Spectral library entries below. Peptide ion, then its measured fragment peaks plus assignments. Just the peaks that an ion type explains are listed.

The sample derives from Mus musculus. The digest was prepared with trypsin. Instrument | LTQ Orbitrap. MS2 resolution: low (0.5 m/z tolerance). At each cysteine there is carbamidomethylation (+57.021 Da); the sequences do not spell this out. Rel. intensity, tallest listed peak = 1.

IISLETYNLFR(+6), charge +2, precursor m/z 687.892
1. 227.19  0.12 (b2)
2. 328.30  0.19 (y2)
3. 409.24  0.07 (b4-H2O)
4. 441.25  0.11 (y3)
5. 528.44  0.07 (a5)
6. 538.34  0.11 (b5-H2O or y4-NH3)
7. 555.49  0.23 (y4)
8. 574.73  0.07 (y9(2+))
9. 657.44  0.20 (b6)
10. 678.93  1.00 (prec-H2O(2+))
11. 718.39  0.24 (y5)
12. 819.54  0.46 (y6)
13. 948.54  0.46 (y7)
14. 1148.66  0.79 (y9)
Conf.: firm, 99%

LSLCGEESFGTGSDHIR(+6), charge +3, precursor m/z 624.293
1. 424.82  0.06 (y8(2+))
2. 431.31  0.04 (y3)
3. 541.85  0.06 (y10(2+))
4. 557.86  0.85 (y15(3+))
5. 591.56  0.02 (b11(2+))
6. 606.68  0.19 (y11(2+))
7. 670.85  0.03 (y12(2+))
8. 690.54  0.07 (y6)
9. 691.69  0.02 (y6 iso1)
10. 699.37  0.49 (y13(2+))
11. 770.82  0.20 (y14-H2O(2+) or y14-NH3(2+))
12. 771.49  0.04 (b7-H2O)
13. 779.56  0.87 (y14(2+))
14. 836.16  1.00 (y15(2+))
15. 848.71  0.04 (y8)
16. 849.62  0.03 (y8 iso1)
17. 879.80  0.36 (y16(2+))
Conf.: firm, 99%

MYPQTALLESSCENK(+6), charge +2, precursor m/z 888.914
1. 556.36  0.03 (y4)
2. 643.32  0.05 (y5)
3. 674.23  0.02 (b6-H2O)
4. 692.41  0.04 (b6)
5. 730.28  0.11 (y6)
6. 732.90  0.18 (y13-H2O(2+))
7. 741.92  1.00 (y13(2+))
8. 787.35  0.03 (b7-H2O)
9. 805.29  0.06 (b7)
10. 823.56  0.02 (y14(2+))
11. 859.40  0.12 (y7)
12. 879.98  0.04 (prec-H2O(2+))
13. 900.49  0.02 (b8-H2O)
14. 918.29  0.05 (b8)
15. 972.35  0.13 (y8)
16. 1047.42  0.08 (b9)
17. 1085.34  0.13 (y9)
18. 1116.48  0.02 (b10-H2O)
19. 1134.37  0.03 (b10)
20. 1156.54  0.04 (y10)
21. 1203.51  0.02 (b11-H2O)
22. 1257.61  0.06 (y11)
23. 1510.60  0.02 (b13)
24. 1624.66  0.01 (b14)
Conf.: firm, 99%